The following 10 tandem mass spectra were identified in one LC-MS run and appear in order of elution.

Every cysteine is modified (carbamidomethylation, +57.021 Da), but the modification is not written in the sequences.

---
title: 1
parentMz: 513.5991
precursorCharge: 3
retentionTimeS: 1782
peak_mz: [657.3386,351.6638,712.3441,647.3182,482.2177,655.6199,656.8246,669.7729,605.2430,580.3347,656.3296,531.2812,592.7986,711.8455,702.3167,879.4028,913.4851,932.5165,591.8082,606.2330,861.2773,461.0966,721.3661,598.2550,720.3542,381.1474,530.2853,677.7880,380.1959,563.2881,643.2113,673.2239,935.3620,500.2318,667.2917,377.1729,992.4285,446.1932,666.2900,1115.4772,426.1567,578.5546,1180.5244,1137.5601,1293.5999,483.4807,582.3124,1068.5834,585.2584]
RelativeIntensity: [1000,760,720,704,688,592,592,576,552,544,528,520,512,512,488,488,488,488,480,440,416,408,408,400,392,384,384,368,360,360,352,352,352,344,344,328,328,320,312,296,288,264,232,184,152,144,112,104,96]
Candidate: VQEGGHNIETDVIK
How sure: 90%
Close rivals: -
Assigned peaks: y9 (1068.5834), y10(2+) (563.2881), y11(2+) (591.8082), y12(2+) (656.3296), y13(2+) (720.3542), b11 (1180.5244), y8-H2O (913.4851), y12-H2O(2+) (647.3182), y13-NH3(2+) (711.8455), y13-NH3(2+) M+1 (712.3441)

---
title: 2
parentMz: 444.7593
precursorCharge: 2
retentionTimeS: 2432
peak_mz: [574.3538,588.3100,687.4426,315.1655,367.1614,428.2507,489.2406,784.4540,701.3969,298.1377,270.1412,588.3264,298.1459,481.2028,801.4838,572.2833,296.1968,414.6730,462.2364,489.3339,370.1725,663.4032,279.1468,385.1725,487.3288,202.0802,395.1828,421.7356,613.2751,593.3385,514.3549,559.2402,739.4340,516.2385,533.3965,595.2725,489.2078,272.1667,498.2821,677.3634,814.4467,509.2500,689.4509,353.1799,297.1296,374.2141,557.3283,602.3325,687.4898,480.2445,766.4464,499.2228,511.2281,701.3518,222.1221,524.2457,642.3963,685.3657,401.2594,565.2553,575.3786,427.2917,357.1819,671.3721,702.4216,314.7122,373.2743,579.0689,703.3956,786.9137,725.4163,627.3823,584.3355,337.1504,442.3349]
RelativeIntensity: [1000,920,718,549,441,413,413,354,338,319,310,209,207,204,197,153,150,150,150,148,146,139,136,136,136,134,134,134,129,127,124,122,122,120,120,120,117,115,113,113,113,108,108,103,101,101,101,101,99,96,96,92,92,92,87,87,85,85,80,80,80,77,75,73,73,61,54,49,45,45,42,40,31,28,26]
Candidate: SNISNLIK
How sure: 99%
Close rivals: -
Assigned peaks: y3 (373.2743), y4 (487.3288), y5 (574.3538), y6 (687.4426), y7 (801.4838), b2 (202.0802), b3 (315.1655), b5 (516.2385), y5-NH3 (557.3283), y7-NH3 (784.4540), b3-NH3 (298.1377), b4-NH3 (385.1725), b5-NH3 (499.2228), int ISNL (428.2507)

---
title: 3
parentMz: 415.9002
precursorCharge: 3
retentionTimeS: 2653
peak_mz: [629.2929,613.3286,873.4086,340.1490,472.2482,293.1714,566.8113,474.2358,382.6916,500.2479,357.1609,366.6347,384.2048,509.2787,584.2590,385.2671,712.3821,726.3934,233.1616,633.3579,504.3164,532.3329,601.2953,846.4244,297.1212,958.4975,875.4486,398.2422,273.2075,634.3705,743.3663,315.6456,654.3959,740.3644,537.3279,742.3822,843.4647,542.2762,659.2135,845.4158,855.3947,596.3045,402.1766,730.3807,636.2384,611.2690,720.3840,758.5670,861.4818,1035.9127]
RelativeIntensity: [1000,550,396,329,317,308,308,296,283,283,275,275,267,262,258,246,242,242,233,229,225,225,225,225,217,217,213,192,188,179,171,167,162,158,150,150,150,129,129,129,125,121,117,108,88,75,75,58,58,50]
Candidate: LDRVEEPFIK
How sure: 90%
Close rivals: -
Assigned peaks: y4 (504.3164), y5 (633.3579), y7 (861.4818), y9(2+) (566.8113), b5 (613.3286), b6 (742.3822), y7-H2O (843.4647), b5-NH3 (596.3045)

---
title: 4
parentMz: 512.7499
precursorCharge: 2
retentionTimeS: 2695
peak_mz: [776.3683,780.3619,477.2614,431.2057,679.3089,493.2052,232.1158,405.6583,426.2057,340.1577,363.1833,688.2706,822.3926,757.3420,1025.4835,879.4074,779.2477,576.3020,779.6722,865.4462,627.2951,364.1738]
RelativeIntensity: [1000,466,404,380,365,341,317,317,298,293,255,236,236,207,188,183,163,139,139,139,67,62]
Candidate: TFGENLMGR
How sure: 90%
Close rivals: -
Assigned peaks: y3 (363.1833), y7 (776.3683)

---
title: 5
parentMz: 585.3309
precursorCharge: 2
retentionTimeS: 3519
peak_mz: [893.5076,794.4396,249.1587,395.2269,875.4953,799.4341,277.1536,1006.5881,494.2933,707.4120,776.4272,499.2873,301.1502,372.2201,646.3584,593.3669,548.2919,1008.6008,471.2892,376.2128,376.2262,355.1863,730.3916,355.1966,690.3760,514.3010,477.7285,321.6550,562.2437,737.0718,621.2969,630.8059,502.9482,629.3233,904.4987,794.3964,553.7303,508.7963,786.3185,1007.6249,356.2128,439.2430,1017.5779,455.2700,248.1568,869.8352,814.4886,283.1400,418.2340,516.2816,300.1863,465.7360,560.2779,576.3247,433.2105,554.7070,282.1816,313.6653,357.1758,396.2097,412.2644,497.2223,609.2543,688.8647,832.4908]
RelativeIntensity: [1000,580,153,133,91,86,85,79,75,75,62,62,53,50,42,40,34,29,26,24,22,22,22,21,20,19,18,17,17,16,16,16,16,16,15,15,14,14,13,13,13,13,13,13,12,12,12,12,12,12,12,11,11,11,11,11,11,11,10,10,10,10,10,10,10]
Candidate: YIVSNVVFTK
How sure: 99%
Close rivals: -
Assigned peaks: y2 (248.1568), y3 (395.2269), y4 (494.2933), y5 (593.3669), y6 (707.4120), y7 (794.4396), y8 (893.5076), y9 (1006.5881), b2 (277.1536), b3 (376.2262), y6-NH3 (690.3760), y7-H2O (776.4272), y8-H2O (875.4953), b5-NH3 (560.2779), b8-H2O (904.4987), a2 (249.1587), precursor-H2O(2+) (576.3247), int VSN-H2O (283.1400), int VSN (301.1502)

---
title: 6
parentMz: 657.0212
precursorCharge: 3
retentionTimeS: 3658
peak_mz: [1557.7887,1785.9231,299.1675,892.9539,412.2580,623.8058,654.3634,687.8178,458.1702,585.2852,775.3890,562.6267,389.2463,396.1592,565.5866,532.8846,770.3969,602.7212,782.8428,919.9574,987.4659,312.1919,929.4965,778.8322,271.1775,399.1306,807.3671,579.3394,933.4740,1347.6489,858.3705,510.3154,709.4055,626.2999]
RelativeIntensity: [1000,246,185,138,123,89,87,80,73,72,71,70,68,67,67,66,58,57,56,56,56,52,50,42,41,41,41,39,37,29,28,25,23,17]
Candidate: LANIPLTPEDKEMQLTR
How sure: 90%
Close rivals: -
Assigned peaks: y3 (389.2463), y10(2+) (623.8058), y11 (1347.6489), y13 (1557.7887), y15(2+) (892.9539), b3 (299.1675), b4 (412.2580), y13-H2O(2+) (770.3969), y16-NH3(2+) (919.9574), a3 (271.1775), int PLT (312.1919)

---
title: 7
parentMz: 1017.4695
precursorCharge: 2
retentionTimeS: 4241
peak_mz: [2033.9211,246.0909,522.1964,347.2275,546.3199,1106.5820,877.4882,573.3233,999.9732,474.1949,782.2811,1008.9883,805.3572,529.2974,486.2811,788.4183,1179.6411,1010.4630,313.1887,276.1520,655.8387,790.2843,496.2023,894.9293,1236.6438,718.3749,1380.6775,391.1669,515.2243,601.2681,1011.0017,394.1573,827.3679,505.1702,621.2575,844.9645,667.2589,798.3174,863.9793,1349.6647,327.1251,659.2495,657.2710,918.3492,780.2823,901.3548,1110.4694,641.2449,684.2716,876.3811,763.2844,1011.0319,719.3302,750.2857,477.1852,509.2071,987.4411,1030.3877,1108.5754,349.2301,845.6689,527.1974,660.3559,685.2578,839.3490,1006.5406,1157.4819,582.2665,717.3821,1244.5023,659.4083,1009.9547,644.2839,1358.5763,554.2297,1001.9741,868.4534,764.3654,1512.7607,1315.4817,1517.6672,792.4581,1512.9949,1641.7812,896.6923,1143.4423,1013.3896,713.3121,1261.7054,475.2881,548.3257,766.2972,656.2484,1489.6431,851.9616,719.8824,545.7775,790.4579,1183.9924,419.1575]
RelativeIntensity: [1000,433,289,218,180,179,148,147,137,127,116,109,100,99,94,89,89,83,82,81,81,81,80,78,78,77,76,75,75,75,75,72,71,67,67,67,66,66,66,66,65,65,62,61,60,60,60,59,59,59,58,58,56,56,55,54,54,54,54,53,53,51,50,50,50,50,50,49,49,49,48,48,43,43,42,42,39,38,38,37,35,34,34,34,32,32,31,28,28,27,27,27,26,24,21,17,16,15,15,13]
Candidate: MNFEYNETQSMIAQSIK
How sure: 99%
Close rivals: -
Assigned peaks: y3 (347.2275), y4 (475.2881), y5 (546.3199), y6 (659.4083), y7 (790.4579), y8 (877.4882), y10 (1106.5820), y12 (1349.6647), y13 (1512.7607), y14 (1641.7812), y15(2+) (894.9293), b2 (246.0909), b4 (522.1964), b5 (685.2578), b10 (1244.5023), y5-NH3 (529.2974), b4-NH3 (505.1702), b5-H2O (667.2589), b6-NH3 (782.2811), a5 (657.2710), precursor (2033.9211), int IAQ (313.1887)
Further peaks fit a co-eluting peptide: EFNTYFDNTLAGSSPIEK (2+, m/z 1016.98): y5 (573.3233), y6 (660.3559), y7 (717.3821), y8 (788.4183)

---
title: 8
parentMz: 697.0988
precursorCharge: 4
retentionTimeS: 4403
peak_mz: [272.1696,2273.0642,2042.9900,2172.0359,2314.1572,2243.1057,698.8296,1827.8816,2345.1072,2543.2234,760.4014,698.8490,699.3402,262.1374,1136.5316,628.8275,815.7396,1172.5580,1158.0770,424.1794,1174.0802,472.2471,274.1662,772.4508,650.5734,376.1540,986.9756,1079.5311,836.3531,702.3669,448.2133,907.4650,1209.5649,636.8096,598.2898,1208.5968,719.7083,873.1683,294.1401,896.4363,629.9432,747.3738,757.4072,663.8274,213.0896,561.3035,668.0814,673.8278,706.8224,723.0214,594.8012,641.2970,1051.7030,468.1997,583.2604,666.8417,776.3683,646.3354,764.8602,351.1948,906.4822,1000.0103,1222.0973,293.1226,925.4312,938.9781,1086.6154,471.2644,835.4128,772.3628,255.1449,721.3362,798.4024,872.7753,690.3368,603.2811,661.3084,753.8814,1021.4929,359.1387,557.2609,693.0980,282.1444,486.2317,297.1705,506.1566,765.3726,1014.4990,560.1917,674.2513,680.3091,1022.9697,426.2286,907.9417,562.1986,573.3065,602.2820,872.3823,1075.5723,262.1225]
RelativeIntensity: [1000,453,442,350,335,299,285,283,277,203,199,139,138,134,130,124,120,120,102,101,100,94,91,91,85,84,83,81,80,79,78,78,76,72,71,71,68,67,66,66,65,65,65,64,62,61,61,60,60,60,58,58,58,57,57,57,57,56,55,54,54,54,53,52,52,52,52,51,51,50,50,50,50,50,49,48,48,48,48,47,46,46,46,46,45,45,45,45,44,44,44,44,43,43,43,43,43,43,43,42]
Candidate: VAATEASASGIHWTFAPMVDISRDPR
How sure: 90%
Close rivals: -
Assigned peaks: y2 (272.1696), y11(2+) (628.8275), y12(2+) (702.3669), y15 (1827.8816), y21 (2314.1572), y22(2+) (1222.0973), b5 (472.2471), b15(2+) (765.3726), b20 (2042.9900), b22 (2243.1057), y2-NH3 (255.1449)

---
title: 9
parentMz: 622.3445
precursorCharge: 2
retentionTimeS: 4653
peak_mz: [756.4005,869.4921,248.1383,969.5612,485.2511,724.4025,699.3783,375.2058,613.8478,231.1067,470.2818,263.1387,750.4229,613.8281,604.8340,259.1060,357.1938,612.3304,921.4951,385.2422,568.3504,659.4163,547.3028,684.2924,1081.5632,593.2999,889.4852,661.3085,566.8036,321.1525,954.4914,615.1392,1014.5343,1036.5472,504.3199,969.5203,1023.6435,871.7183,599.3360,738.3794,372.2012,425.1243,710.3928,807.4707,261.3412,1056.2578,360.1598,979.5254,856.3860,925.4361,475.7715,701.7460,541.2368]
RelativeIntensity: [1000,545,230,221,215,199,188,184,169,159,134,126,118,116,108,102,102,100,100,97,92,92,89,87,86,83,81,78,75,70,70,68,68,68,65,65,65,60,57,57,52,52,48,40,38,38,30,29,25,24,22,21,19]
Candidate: QFVLGTLFYR
How sure: 90%
Close rivals: -
Assigned peaks: y3 (485.2511), y5 (699.3783), y6 (756.4005), y7 (869.4921), b3 (375.2058), y2-NH3 (321.1525), y6-H2O (738.3794), y8-H2O(2+) (475.7715), b2-NH3 (259.1060), b3-H2O (357.1938), b4-H2O (470.2818), b8-NH3 (889.4852), a2 (248.1383), precursor-NH3(2+) (613.8281), int LGTL (385.2422)

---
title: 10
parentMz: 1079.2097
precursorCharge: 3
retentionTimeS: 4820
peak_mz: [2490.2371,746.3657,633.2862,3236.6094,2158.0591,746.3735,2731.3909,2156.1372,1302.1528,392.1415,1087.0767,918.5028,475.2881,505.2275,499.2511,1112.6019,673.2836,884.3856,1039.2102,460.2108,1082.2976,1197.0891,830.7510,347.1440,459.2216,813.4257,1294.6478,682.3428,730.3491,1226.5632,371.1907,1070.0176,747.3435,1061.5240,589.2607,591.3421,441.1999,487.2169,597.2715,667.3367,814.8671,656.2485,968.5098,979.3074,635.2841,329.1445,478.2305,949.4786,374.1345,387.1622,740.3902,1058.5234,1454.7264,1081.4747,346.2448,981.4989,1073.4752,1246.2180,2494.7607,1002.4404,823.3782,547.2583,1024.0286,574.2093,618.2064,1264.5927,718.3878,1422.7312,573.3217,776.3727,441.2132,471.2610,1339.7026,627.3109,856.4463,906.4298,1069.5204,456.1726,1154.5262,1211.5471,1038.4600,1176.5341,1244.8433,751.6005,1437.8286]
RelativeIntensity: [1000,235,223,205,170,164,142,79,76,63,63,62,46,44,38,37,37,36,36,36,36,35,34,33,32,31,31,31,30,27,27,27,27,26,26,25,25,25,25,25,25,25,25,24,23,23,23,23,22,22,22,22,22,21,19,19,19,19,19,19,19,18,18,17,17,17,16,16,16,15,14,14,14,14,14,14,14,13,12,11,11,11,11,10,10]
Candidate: EFDIQIPDDQAENIATVGQAISYIEEAKK
How sure: 90%
Close rivals: -
Assigned peaks: y3 (346.2448), y4 (475.2881), y13(2+) (718.3878), y22(2+) (1197.0891), y23 (2490.2371), y24(2+) (1302.1528), y25 (2731.3909), y26(2+) (1422.7312), b3 (392.1415), b4 (505.2275), b5 (633.2862), b6 (746.3735), b9 (1073.4752), b3-H2O (374.1345), b4-H2O (487.2169), int QAE (329.1445), int IPDD (441.1999), int PDDQ (456.1726), int PDDQAE (656.2485)

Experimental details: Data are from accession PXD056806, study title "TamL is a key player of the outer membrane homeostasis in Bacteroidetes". Organism of origin: Flavobacterium johnsoniae. Recorded for this sample: medium: CYE medium. The enzyme used for digestion was trypsin. Tandem mass spectra were obtained on timsTOF Pro.